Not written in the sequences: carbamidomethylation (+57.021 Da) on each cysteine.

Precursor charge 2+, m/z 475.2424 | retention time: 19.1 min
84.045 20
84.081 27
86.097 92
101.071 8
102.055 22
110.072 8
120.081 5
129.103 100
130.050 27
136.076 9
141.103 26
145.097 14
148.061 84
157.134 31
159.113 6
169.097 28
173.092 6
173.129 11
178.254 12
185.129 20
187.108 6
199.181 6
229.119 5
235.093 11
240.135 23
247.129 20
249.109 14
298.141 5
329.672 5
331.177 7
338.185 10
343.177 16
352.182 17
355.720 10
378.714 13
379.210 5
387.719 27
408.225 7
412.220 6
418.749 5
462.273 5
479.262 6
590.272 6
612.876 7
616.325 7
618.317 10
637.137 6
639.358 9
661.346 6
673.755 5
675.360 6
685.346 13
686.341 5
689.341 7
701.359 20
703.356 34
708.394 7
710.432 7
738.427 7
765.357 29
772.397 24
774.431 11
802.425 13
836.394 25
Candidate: LAM[+15.9949]RQSVE, probability 99%
PTMs: oxidation on M3 | Elemental formula: C38H68N12O14S | Monoisotopic mass: 948.4699 Da | Backbone bonds with an ion: 6 of 7 | Protein's organism: Homo sapiens | Neutral mass: 948.470 Da | Order taken from the database: R4-Q5
Marked peaks: immonium L/I at 86.097, y1 at 148.061, b6 at 703.356, a2 at 157.134, y6 at 765.357, int SV-H2O at 169.097, y1-H2O at 130.050, y7 at 836.394, y7-CH4SO at 772.397, immonium E at 102.055, immonium E-H2O at 84.045, b2 at 185.129, y2 at 247.129, y6-CH4SO at 701.359, b6++ at 352.182, b6-H2O++ at 343.177, b7 at 802.425, b6-H2O at 685.346, a7 at 774.431, y5 at 618.317, b6-CH4SO at 639.358, immonium Q at 101.071, b5 at 616.325, b7-CH4SO at 738.427, int SV-CO at 159.113, a6 at 675.360, int SV at 187.108, y2-H2O at 229.119

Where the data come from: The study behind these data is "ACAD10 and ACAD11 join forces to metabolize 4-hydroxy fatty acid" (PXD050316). Source organism: Homo sapiens. Experimental condition: material: cell lysate affinity pull-down; extract: anti-HA pull-down. The digesting enzyme was Glu-C. The fragmentation method was HCD, and the measurements were made on Orbitrap Fusion Lumos.